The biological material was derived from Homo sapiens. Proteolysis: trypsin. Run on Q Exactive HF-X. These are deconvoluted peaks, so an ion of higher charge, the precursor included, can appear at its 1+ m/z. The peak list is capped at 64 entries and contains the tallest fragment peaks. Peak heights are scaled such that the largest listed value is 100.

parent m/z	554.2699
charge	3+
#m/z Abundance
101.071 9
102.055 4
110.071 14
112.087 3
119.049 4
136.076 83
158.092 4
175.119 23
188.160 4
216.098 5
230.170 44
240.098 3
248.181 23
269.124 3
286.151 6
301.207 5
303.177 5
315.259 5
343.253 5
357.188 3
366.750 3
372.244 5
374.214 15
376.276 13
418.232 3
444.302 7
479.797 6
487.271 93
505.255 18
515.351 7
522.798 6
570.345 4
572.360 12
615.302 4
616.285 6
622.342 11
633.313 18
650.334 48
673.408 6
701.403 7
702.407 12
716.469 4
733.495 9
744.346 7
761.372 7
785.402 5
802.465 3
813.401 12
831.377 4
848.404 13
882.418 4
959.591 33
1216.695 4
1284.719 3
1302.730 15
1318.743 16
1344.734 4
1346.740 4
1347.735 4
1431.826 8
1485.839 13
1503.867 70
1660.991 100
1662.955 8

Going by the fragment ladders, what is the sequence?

From precursor m/z 554.2699 and charge 3+, the neutral mass comes to 1659.788 Da.

y ladder, starting at 19.018 for water plus a proton, read from the C-terminus:
y1 175.119: +156.101 = R
y2 303.177: +128.058 = Q
y3 374.214: +71.037 = A
y4 505.255: +131.041 = M
y5 633.313: +128.058 = Q
y6 761.372: +128.059 = Q
y7 848.404: +87.032 = S
How far from the last y ion to MH+? 812.39 = a stretch that the mass alone does not identify

b ions read from the N-terminal end; the starting point is a proton (1.007):
b1 301.207: +300.200 = A with the terminal +229.16
b2 372.244: +71.037 = A
b3 487.271: +115.027 = D
b4 650.334: +163.063 = Y
b5 813.401: +163.067 = Y

(tmt)-AADYYSQQMAQR, calculated mass 1659.788 Da, is the peptide that was matched.

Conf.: 0.99
Fragment ions: b3 = 487.271, imm Y = 136.076, b4 = 650.334, cleaved tag = 230.170, y1 = 175.119, y4 = 505.255, y5 = 633.313, y3 = 374.214, y7 = 848.404, b5 = 813.401, a4 = 622.342, imm Q = 101.071, y6-NH3 = 744.346, y6 = 761.372, y5-NH3 = 616.285, y2-NH3 = 286.151, internal-SQ = 216.098, y2 = 303.177, b1 = 301.207, a5 = 785.402, b2 = 372.244, b6-H2O = 882.418, y7-NH3 = 831.377, y1-NH3 = 158.092, y3-NH3 = 357.188, imm R-NH3 = 112.087